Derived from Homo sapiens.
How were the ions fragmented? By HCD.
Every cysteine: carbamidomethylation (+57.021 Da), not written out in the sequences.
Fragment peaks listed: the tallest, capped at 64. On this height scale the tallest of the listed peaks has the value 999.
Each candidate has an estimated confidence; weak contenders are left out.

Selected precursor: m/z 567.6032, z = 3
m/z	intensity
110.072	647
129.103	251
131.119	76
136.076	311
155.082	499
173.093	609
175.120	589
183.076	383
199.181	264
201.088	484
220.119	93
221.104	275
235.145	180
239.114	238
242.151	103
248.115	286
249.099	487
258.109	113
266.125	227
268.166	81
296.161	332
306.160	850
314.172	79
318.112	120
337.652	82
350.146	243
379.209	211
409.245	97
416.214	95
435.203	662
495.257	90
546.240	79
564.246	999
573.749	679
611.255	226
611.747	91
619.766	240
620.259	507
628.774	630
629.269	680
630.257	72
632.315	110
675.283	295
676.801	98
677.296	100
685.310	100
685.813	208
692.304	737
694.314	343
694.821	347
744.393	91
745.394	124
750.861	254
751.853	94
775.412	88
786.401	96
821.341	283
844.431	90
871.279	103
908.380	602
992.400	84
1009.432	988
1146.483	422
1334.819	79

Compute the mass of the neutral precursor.
Result 1699.788 Da; calc: (m/z − 1.00728) × 3.

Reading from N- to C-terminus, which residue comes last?
Arginine, i.e. R.

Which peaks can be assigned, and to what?
m/z 175.120: y1
m/z 306.160: y2
m/z 435.203: y3
m/z 564.246: y4
m/z 692.304: y5
m/z 821.341: y6
m/z 908.380: y7
m/z 1009.432: y8
m/z 1146.483: y9
m/z 573.749: y9++
m/z 694.314: y11++
m/z 750.861: y12++
m/z 201.088: b2
m/z 314.172: b3
m/z 546.240: y4-H2O
m/z 675.283: y5-NH3
m/z 337.652: y5-H2O++
m/z 992.400: y8-NH3
m/z 628.774: y10-H2O++
m/z 629.269: y10-NH3++
m/z 685.310: y11-H2O++
m/z 183.076: b2-H2O
m/z 296.161: b3-H2O
m/z 409.245: b4-H2O
m/z 775.412: b7-H2O
m/z 173.093: a2
m/z 221.104: int HT-H2O
m/z 239.114: int HT
m/z 242.151: int LQ
m/z 258.109: int EQ
m/z 266.125: int QH
m/z 379.209: int LQH
m/z 110.072: imm. H
m/z 694.821: y11++ 13C

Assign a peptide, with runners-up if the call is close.
EALLQHTSEQEEMR
ID confidence: very high

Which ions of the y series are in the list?
y1, y2, y3, y4, y5, y6, y7, y8, y9, y11 and y12.

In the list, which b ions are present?
b2 and b3.

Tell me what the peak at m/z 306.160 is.
The signal at m/z 306.160 corresponds to y2, namely the last 2 residues (MR), charge 1+.

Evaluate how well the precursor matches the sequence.
The error is +2.5 ppm, given a calculated m/z of 567.6018.